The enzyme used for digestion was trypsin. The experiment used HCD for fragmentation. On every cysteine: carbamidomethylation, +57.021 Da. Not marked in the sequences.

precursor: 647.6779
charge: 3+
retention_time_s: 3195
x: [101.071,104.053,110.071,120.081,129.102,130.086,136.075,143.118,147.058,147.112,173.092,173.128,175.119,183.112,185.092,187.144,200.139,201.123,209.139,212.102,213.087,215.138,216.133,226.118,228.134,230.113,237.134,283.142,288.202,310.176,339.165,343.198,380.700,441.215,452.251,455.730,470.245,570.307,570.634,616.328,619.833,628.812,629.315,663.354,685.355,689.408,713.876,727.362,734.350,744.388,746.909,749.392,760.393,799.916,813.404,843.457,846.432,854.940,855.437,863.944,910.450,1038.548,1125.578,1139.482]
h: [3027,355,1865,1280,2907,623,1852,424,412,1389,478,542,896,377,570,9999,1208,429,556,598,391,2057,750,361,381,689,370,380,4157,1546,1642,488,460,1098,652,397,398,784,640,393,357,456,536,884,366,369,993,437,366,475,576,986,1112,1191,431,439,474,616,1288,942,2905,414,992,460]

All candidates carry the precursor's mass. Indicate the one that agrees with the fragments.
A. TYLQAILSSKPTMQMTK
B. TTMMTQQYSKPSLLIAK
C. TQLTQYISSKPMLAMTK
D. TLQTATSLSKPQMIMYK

D. Matched b and y ions: 1 for A, 1 for B, 6 for C and 17 for D.

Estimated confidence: secure, 99%
Matched peaks: 147.112 [y1], 310.176 [y2], 441.215 [y3], 813.404 [y6], 910.450 [y7], 455.730 [y7++], 1038.548 [y8], 1125.578 [y9], 619.833 [y10++], 663.354 [y11++], 713.876 [y12++], 749.392 [y13++], 799.916 [y14++], 863.944 [y15++], 215.138 [b2], 343.198 [b3], 616.328 [b6], 129.102 [y1-H2O], 130.086 [y1-NH3], 854.940 [y15-H2O++], 855.437 [y15-NH3++], 685.355 [b7-H2O], 187.144 [a2], 173.092 [internal TA], 173.128 [internal SL-CO], 183.112 [internal SL-H2O], 201.123 [internal SL], 212.102 [internal QT-H2O], 216.133 [internal SK], 226.118 [internal PQ], 230.113 [internal QT], 470.245 [internal PQMI], 101.071 [Imm-Q], 104.053 [Imm-M], 136.075 [Imm-Y]